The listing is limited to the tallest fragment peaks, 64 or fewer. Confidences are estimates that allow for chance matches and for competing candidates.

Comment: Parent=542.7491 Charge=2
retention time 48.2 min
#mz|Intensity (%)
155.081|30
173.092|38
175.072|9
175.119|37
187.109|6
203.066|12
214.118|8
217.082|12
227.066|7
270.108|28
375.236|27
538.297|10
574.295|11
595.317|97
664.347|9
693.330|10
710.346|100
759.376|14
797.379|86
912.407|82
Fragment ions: 175.119 (y1 +R) | 375.236 (y3 +SI) | 538.297 (y4 +Y) | 595.317 (y5 +G) | 710.346 (y6 +N[Deamidated]) | 797.379 (y7 +S) | 912.407 (y8 +D) | 173.092 (b2 +AT) | 155.081 (b2-H2O) | 270.108 (b3-H2O) | 175.072 (int(DS-CO)) | 203.066 (int(DS)) | 217.082 (int(TD))
Possible sequences:
  ATDSN[Deamidated]GYSIR	0.99
Formula: C44H69N13O19; Monoisotopic mass: 1083.4833 Da; Matched intensity: 90%; Bond coverage: 7 of 9; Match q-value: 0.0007; Neutral mass: 1083.484 Da; Residues whose order the peaks leave open: A1-T2, S8-I9

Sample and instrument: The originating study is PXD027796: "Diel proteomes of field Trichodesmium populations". Sample conditions: organism: Trichodesmium; material: colonies of mixed morphology; setting: open ocean surface, subtropical Atlantic; extract: SDS protein extract, tryptic digest. For digestion, trypsin was used. Spectra from Q Exactive HF.